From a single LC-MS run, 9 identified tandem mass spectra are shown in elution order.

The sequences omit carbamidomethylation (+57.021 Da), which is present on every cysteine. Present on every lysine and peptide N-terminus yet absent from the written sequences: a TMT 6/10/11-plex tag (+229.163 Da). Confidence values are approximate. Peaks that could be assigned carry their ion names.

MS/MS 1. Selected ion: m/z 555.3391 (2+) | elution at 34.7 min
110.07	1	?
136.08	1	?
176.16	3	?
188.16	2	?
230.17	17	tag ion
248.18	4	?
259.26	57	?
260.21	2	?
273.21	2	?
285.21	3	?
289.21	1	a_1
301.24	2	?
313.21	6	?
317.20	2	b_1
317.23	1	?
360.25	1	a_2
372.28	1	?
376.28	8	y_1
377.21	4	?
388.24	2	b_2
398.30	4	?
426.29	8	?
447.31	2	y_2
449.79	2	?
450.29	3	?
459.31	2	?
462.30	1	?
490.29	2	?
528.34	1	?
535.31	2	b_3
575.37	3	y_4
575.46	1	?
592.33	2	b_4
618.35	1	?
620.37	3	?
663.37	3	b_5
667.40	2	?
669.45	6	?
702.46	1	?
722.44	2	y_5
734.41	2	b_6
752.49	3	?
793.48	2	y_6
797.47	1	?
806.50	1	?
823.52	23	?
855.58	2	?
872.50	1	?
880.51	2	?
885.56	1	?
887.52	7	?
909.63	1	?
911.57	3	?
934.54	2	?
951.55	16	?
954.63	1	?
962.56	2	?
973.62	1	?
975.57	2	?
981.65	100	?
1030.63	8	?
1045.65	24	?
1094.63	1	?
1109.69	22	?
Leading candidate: SAFGAAK 90%
Mods: only the fixed ones | Precursor mass error: -0.9 ppm | Share of listed intensity explained: 12%

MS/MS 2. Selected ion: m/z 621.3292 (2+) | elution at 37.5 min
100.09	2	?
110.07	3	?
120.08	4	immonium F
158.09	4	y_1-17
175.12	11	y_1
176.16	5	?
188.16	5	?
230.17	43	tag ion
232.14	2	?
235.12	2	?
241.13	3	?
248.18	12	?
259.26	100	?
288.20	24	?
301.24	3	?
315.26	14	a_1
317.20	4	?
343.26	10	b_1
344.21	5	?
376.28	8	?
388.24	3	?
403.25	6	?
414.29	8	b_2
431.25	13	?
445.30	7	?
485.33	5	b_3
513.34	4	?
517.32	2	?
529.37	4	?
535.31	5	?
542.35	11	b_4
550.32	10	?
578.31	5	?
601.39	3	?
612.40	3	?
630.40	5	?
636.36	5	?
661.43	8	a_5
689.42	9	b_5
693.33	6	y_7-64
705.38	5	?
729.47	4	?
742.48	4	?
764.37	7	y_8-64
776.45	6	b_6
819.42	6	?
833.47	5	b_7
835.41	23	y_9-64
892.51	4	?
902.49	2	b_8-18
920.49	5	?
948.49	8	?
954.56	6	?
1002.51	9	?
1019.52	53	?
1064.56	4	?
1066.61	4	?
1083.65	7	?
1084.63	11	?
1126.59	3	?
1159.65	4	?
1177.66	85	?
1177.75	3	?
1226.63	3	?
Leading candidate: IAAGFSGSM(ox)R 90%
Mods: oxidation on M9 | Precursor mass error: +0.1 ppm | Share of listed intensity explained: 27%

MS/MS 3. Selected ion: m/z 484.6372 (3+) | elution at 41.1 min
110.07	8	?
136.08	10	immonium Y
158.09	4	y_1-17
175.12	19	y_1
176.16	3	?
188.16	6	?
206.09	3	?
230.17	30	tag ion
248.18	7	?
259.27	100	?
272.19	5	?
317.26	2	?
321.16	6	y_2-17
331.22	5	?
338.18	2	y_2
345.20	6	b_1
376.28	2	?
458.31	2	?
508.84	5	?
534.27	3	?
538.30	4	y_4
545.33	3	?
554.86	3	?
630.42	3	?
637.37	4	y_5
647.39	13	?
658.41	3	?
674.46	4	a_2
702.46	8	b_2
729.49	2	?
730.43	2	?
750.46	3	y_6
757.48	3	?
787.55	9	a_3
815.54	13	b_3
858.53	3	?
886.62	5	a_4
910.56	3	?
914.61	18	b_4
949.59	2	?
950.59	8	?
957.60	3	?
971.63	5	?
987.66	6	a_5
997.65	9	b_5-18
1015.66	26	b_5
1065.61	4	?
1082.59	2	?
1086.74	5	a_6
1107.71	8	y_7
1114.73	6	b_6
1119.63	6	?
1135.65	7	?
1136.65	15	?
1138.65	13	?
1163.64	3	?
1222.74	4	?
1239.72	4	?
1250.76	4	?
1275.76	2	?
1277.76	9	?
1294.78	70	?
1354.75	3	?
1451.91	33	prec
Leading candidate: DKIVTVYR 99%
Mods: only the fixed ones | Precursor mass error: -1.1 ppm | Share of listed intensity explained: 41%

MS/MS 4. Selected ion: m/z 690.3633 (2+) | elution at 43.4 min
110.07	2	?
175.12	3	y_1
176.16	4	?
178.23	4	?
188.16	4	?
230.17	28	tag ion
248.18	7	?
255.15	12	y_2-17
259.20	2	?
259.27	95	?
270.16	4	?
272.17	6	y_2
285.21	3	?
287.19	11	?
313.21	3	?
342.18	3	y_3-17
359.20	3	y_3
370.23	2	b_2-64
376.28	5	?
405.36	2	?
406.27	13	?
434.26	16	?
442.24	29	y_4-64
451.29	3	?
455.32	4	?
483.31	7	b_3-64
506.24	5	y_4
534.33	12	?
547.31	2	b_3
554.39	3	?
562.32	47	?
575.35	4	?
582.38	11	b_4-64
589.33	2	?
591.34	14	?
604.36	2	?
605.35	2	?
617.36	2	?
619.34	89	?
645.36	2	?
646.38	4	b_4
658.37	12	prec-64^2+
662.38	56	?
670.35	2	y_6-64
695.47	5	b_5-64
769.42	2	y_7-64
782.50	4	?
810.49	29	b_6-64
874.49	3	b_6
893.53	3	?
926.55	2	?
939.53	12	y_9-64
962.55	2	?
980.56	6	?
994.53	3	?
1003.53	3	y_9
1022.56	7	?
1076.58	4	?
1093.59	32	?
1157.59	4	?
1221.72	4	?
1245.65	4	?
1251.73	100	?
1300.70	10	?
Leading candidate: M(ox)GLVLDM(ox)SPR 90%
Mods: oxidation on M1 and oxidation on M7 | Precursor mass error: -2.2 ppm | Share of listed intensity explained: 24%

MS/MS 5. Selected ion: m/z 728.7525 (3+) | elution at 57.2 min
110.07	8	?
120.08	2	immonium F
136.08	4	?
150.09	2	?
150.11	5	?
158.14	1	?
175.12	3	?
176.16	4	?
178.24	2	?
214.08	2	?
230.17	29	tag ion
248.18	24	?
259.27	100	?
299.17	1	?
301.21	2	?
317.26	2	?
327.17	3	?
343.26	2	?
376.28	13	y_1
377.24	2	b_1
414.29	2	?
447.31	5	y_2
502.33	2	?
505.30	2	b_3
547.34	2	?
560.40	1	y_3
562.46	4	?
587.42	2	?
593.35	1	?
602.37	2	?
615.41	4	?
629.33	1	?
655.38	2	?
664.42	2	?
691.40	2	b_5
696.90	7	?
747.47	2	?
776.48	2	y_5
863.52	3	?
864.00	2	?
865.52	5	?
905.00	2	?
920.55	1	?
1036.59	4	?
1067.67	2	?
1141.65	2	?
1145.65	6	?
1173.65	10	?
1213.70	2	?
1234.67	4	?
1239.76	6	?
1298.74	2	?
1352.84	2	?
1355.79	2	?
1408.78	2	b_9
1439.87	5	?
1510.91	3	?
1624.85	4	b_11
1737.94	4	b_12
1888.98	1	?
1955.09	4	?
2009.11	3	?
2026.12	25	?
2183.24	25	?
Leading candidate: FGAVSKECASELAK 90%
Mods: only the fixed ones | Precursor mass error: +5.9 ppm | Share of listed intensity explained: 17%

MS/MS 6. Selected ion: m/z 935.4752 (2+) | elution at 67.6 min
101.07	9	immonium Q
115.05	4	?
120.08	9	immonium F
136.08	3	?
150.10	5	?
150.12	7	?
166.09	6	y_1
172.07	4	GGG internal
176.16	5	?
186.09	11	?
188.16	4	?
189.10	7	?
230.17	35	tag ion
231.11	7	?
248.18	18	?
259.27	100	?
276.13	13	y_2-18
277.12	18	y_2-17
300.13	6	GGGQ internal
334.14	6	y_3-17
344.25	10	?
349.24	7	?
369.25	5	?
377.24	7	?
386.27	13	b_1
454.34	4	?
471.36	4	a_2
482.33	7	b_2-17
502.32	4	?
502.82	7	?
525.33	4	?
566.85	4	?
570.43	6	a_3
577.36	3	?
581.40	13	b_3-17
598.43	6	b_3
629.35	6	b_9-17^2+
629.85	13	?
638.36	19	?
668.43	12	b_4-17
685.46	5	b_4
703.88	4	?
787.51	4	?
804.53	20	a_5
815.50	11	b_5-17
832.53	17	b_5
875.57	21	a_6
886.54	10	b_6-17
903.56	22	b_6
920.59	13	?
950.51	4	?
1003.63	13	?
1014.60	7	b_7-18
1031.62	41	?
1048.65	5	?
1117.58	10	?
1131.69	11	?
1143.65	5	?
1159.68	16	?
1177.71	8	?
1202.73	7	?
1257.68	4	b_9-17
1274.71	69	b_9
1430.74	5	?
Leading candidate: RLVSFAEQNMGGGQF 98%
Mods: only the fixed ones | Precursor mass error: -2.5 ppm | Share of listed intensity explained: 47%

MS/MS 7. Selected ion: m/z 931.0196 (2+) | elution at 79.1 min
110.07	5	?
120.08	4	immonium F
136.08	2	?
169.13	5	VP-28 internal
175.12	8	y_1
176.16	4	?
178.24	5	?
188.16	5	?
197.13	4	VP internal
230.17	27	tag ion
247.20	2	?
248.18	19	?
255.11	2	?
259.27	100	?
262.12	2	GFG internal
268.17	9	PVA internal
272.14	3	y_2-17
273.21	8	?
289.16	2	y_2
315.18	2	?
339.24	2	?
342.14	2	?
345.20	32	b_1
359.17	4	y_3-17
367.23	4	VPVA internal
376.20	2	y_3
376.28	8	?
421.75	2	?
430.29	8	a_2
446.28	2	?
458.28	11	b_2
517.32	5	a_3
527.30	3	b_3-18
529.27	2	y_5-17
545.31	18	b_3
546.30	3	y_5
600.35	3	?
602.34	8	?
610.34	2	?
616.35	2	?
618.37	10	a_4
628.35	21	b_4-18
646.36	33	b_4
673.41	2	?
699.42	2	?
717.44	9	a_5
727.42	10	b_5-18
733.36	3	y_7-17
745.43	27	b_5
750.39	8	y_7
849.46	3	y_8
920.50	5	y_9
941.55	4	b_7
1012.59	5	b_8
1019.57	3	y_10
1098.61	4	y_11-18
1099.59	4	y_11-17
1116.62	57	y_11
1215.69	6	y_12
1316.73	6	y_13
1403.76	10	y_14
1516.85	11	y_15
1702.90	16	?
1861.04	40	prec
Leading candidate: DLSTVPVAVGFGISNR 99%
Mods: only the fixed ones | Precursor mass error: -3.3 ppm | Share of listed intensity explained: 68%

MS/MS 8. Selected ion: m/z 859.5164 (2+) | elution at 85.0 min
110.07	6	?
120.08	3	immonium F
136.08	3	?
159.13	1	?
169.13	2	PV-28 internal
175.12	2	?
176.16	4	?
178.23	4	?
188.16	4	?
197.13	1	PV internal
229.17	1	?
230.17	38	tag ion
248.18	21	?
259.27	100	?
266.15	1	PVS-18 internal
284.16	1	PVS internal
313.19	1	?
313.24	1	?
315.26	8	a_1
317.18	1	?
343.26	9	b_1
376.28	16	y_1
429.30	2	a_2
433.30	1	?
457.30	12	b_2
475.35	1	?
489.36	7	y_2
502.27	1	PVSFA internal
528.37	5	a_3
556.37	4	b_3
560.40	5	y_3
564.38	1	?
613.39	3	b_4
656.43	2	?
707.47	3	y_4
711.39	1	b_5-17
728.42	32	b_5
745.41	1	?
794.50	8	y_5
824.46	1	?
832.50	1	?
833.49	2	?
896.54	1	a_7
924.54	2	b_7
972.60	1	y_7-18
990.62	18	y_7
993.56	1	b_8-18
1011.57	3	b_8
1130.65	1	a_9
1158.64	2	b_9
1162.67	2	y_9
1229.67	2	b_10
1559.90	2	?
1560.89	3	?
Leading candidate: LNVGDPVSFALK 99%
Mods: only the fixed ones | Precursor mass error: +0.1 ppm | Share of listed intensity explained: 54%

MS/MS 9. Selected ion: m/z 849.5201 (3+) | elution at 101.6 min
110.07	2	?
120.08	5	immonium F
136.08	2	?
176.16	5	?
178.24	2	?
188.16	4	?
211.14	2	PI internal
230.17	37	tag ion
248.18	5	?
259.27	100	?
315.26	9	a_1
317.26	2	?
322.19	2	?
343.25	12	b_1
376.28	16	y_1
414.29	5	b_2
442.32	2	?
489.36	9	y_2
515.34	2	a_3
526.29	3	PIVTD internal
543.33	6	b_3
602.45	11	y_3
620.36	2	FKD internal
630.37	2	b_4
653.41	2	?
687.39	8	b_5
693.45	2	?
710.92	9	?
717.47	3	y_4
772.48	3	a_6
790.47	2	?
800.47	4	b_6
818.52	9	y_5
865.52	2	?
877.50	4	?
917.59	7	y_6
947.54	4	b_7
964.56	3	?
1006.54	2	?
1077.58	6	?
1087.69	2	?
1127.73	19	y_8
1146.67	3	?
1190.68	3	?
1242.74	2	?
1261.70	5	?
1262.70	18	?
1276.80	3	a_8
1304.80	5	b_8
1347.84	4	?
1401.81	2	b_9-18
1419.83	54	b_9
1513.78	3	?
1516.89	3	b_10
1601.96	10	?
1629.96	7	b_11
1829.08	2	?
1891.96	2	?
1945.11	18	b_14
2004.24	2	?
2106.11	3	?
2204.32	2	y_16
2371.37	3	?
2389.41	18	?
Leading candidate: LAESGIFKDPIVTDILK 99%
Mods: only the fixed ones | Precursor mass error: +1.8 ppm | Share of listed intensity explained: 54%

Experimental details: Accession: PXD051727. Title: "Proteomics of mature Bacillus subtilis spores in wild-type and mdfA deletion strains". Origin (species): Bacillus subtilis PY79. Sample details: strain: PY79; material: mature spores; extract: high pH reversed-phase peptide fraction; fraction: 6. The protease here was trypsin. The instrument in this experiment was Orbitrap Fusion.